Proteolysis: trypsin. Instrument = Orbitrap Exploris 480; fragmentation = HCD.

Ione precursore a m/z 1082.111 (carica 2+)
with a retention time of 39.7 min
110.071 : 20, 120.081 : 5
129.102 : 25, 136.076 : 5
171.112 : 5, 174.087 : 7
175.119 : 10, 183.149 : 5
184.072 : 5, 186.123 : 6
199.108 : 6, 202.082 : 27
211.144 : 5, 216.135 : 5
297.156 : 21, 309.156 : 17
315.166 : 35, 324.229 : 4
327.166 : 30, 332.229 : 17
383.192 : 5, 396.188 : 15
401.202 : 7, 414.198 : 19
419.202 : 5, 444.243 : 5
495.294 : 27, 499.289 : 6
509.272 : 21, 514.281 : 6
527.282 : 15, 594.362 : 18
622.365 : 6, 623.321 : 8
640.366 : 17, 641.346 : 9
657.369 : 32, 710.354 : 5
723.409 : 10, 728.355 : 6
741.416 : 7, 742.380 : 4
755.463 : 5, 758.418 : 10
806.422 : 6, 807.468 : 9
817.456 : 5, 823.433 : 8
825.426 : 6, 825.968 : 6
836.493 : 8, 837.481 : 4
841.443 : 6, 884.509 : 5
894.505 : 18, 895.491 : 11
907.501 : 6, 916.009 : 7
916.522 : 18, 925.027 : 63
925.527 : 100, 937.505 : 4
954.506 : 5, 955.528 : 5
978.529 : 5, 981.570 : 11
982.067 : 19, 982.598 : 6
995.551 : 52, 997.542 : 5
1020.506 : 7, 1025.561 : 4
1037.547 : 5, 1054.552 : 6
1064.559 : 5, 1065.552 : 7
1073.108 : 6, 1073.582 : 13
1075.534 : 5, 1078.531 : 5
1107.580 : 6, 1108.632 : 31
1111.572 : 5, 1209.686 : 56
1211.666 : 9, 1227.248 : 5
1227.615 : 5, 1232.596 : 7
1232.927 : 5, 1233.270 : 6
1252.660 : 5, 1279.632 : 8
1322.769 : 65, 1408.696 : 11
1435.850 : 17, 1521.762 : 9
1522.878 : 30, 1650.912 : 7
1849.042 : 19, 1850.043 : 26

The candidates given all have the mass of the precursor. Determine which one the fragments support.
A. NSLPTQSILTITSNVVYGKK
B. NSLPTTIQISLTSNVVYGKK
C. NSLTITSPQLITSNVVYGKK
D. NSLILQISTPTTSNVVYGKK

A. Count the b and y ions that match: 19 for A, 14 for B, 12 for C and 11 for D.

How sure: very high, 99%
Annotated peaks: 925.527 is y17(2+) M+1, 1322.769 is y12, 925.027 is y17(2+), 1209.686 is y11, 995.551 is y9, 315.166 is b3, 1108.632 is y10, 327.166 is internal-PTQ, 1522.878 is y14, 495.294 is y4, 202.082 is b2, 1850.043 is y17 M+1, 129.102 is y1-H2O, 297.156 is b3-H2O, 982.067 is y18(2+) M+1, 414.198 is internal-PTQS, 1849.042 is y17, 916.522 is y17-NH3(2+), 594.362 is y5, 894.505 is y8, 1435.850 is y13, 332.229 is y3, 640.366 is internal-PTQSIL, 309.156 is internal-PTQ-H2O, 527.282 is internal-PTQSI, 1073.582 is precursor-NH3(2+), 981.570 is y18(2+), 807.468 is y7, 823.433 is b8-H2O, 623.321 is b6-H2O, 916.009 is y17-H2O(2+), 174.087 is a2, 728.355 is b7, 199.108 is internal-PT, 186.123 is internal-GK, 825.968 is y15(2+), 1073.108 is precursor-H2O(2+), 841.443 is b8, 211.144 is internal-LP, 710.354 is b7-H2O, 978.529 is y9-NH3, 183.149 is internal-LP-CO, 171.112 is internal-PT-CO, 817.456 is y15-NH3(2+), 136.076 is immonium Y, 184.072 is b2-H2O, 937.505 is b9-NH3